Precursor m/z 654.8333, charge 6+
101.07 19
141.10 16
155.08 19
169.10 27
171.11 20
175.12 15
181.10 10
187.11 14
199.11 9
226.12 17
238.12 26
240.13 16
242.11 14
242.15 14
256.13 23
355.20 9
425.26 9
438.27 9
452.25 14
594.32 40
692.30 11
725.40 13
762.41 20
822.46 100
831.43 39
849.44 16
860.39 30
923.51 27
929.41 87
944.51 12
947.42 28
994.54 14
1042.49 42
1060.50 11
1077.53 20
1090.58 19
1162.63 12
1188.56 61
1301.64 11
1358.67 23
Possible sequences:
#1 (tmt)-AHSS(ph)PASLQLGAVS(ph)PGTLTPTGVVSGPAATPTAQHLR [unlikely, 25%]
#2 (tmt)-AHSS(ph)PASLQLGAVSPGTLT(ph)PTGVVSGPAATPTAQHLR [unlikely, 15%]
#3 (tmt)-AHS(ph)SPASLQLGAVS(ph)PGTLTPTGVVSGPAATPTAQHLR [unlikely, 15%]
#4 (tmt)-AHSS(ph)PASLQLGAVSPGTLTPTGVVS(ph)GPAATPTAQHLR [unlikely, 10%]
Too few site-determining ions to place the modification firmly.
Interpreted peaks, assuming the first: 822.46 -> y7, 929.41 -> b7-18, 1188.56 -> b9, 1042.49 -> b8-18, 594.32 -> b4-98, 860.39 -> b6, 947.42 -> b7, 923.51 -> y8, 169.10 -> PA internal, 238.12 -> PAS-18 internal, 1358.67 -> b11, 256.13 -> PAS internal, 762.41 -> b6-98, 171.11 -> LG internal, 1090.58 -> b9-98, 101.07 -> imm Q, 155.08 -> PG internal, 226.12 -> GPA internal, 240.13 -> PAA internal, 141.10 -> PA-28 internal, 849.44 -> b7-98, 175.12 -> y1, 242.11 -> SGP internal, 242.15 -> LQ internal, 994.54 -> y9, 187.11 -> VS internal, 725.40 -> y6, 1162.63 -> y11, 1301.64 -> b10, 1060.50 -> b8, 692.30 -> b4, 181.10 -> TP-18 internal, 425.26 -> y3, 355.20 -> PTGV internal, 199.11 -> TP internal, 438.27 -> b2

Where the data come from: The sample originates from Homo sapiens. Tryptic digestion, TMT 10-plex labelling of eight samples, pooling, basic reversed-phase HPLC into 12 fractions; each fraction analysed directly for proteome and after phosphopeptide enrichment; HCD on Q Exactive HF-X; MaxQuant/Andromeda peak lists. The sample: strain: iPSC line with NKX2-1 GFP and SFTPC tdTomato reporters; material: iPSC-derived alveolar epithelial type 2 cells; genotype: doxycycline-inducible KRAS G12D in AAVS1; extract: phosphopeptide enrichment; tmt mix: doxycycline vs vehicle. The enzyme used for digestion was trypsin. Instrument | Q Exactive HF-X. Fragments with a clear isotope pattern were recalculated as singly charged ions.